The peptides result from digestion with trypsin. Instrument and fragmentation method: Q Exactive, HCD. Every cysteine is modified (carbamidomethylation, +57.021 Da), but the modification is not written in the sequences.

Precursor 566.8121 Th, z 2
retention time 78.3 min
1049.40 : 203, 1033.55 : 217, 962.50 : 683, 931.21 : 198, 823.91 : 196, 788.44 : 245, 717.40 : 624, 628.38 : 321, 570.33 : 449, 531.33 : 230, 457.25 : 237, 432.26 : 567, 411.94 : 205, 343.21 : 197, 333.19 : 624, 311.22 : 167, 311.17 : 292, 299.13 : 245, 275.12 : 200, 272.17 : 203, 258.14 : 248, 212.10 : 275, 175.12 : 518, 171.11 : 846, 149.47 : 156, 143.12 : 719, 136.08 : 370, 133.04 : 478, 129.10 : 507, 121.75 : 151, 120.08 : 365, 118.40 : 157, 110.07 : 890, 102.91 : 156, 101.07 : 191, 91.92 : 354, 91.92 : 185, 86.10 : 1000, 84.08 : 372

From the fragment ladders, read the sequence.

The precursor sits at m/z 566.8121 with charge 2+, so the neutral mass is 1131.610 Da.

y-ion ladder, read starting at the C-terminus, from H2O plus a proton (19.018):
y1 175.12: +156.10 = R
y2 272.17: +97.05 = P
y3 343.21: +71.04 = A
y4 457.25: +114.04 = N
y5 570.33: +113.08 = L/I
y6 717.40: +147.07 = F
y7 788.44: +71.04 = A
y9 962.50: +174.06 = possibly S + S
y10 1033.55: +71.05 = A
Between the last y ion and the whole peptide (MH+): 99.07 = V

With a proton (1.007) as the starting point, the b ladder from the N-terminus reads:
b2 171.11: +170.10 = a gap that fits A + V, or G + L/I (order open)
b3 258.14: +87.03 = S

From b 258.14, y 788.44 and the neutral mass: 87.04 = S

Peptide matched to the spectrum: VASSAFLNAPR, computed mass 1131.604 Da. The mass differences alone cannot distinguish L from I.

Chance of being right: 99%
Ions assigned:
mz,ion
86.10,imm(L/I)
120.08,imm(F)
143.12,a2
171.11,b2
175.12,y1
258.14,b3
272.17,y2
343.21,y3
457.25,y4
570.33,y5
717.40,y6
788.44,y7
962.50,y9
1033.55,y10